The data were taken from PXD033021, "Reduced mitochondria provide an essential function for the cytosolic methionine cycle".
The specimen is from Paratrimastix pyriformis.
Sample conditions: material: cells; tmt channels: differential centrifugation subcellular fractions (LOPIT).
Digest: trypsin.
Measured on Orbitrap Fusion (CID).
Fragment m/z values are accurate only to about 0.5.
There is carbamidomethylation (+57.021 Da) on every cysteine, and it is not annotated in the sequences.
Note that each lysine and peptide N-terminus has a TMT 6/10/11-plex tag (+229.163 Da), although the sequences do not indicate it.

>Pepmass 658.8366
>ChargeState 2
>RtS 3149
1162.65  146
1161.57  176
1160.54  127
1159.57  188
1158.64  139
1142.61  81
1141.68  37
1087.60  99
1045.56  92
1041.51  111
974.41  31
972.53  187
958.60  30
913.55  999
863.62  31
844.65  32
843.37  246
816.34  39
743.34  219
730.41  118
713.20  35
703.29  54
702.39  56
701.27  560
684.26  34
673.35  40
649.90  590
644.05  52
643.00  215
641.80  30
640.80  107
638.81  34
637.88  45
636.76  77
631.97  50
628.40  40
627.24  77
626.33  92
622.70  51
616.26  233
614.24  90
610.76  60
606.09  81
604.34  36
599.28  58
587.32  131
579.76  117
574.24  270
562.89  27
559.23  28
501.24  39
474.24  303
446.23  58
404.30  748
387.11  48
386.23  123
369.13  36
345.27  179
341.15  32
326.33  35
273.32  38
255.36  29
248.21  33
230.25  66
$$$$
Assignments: b1 345.27; y3-H2O 386.23; y3 404.30; a2 446.23; b2 474.24; y4-H2O 501.24; a3 559.23; b3 587.32; y5-NH3 599.28; y5 616.26; precursor-H2O(2+) 649.90; a4 673.35; b4-NH3 684.26; b4 701.27; b4 M+1 702.39; y6 730.41; y7 843.37; b6 913.55; y8 972.53; b7 1041.51; b8 1142.61
Candidate: DELNPDQTR (0.99)
Modifications: only the fixed ones; Formula: C51[13C]4H90N15[15N]O21; Calculated monoisotopic mass: 1315.6571 Da; Bonds covered: 7 of 8; Neutral mass: 1315.659 Da; Order not shown by the fragments: P5-D6